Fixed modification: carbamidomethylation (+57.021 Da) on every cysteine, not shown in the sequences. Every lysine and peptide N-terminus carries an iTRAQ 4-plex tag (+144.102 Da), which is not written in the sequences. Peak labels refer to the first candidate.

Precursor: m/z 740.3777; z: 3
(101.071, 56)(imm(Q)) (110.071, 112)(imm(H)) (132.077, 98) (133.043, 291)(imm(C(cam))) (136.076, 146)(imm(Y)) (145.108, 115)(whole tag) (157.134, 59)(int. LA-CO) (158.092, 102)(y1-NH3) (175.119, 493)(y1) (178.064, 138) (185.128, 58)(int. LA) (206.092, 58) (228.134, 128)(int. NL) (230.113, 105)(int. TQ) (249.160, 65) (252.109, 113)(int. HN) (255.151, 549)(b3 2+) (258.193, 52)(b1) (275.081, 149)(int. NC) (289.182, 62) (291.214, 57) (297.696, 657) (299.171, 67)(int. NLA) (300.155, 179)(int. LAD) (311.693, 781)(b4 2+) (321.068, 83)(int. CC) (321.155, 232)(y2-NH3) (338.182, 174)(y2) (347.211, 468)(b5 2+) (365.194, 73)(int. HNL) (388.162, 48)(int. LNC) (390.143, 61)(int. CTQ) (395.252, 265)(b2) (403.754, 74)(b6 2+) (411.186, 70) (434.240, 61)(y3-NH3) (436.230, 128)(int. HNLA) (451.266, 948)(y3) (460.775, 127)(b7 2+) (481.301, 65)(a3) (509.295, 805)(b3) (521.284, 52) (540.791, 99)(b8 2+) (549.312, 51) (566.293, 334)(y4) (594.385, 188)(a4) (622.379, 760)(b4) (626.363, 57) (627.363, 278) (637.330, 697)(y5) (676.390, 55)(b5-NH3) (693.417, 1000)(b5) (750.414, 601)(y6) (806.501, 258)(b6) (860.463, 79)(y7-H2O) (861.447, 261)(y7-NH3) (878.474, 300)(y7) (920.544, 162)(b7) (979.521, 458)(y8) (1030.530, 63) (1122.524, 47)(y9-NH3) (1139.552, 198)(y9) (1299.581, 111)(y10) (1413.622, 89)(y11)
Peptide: IHNLALNCCTQLADLYR
Assignment confidence: almost certain
Theoretical neutral mass: 2218.1109 Da; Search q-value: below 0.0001; Source protein: SEC24 homolog C, COPII coat complex component (Sec24c, G3X972); Residues: 826-842; Organism: Mus musculus; Neutral mass: 2218.111 Da

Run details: Biological source: Mus musculus. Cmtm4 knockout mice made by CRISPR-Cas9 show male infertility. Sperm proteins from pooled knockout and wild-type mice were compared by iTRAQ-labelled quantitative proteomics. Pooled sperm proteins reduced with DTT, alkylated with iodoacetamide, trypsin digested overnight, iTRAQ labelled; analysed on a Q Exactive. The sample: material: sperm; itraq mix: Cmtm4 knockout and wild type. The digestion used trypsin. Analysis was carried out on Q Exactive.